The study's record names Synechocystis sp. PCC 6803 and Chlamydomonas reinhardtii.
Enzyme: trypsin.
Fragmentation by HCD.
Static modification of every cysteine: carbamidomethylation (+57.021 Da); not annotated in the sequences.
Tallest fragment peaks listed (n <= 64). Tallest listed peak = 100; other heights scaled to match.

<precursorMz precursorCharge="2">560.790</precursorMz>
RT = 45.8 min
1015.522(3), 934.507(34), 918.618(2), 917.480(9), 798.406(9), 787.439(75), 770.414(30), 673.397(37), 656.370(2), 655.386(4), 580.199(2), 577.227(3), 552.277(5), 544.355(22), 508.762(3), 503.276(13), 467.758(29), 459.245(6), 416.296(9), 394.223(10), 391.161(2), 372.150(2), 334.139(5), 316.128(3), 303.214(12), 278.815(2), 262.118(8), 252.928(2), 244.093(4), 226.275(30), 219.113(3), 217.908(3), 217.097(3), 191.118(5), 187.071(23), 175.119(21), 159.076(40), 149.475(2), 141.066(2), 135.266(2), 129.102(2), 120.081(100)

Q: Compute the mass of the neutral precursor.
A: That works out to 1119.565 Da: (m/z − 1.00728) × 2.

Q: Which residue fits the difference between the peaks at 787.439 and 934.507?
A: Gap: 147.068 | Match: phenylalanine (F) | Residue mass: 147.068

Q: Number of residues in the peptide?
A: The peptide is 9 residues long.

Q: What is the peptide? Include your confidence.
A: DAFNEQLKR
Conf.: firm

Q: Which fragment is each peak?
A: 120.081 Imm-F; 159.076 a2+; 175.119 y1+; 187.071 b2+; 191.118 internal AF-CO; 219.113 internal AF; 244.093 internal NE; 262.118 internal FN; 303.214 y2+; 316.128 b3-H2O+; 334.139 b3+; 372.150 internal NEQ; 391.161 internal FNE; 394.223 y6++; 416.296 y3+; 459.245 y7-NH3++; 467.758 y7++; 503.276 y8++; 544.355 y4+; 552.277 p-NH3++; 577.227 b5+; 655.386 y5-H2O+; 656.370 y5-NH3+; 673.397 y5+; 770.414 y6-NH3+; 787.439 y6+; 917.480 y7-NH3+; 934.507 y7+

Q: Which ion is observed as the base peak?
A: The peak at m/z 120.081 is the ion Imm-F, which here means the immonium ion of phenylalanine.

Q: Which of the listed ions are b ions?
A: b2, b3 and b5.

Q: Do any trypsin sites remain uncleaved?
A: 1, located after K8.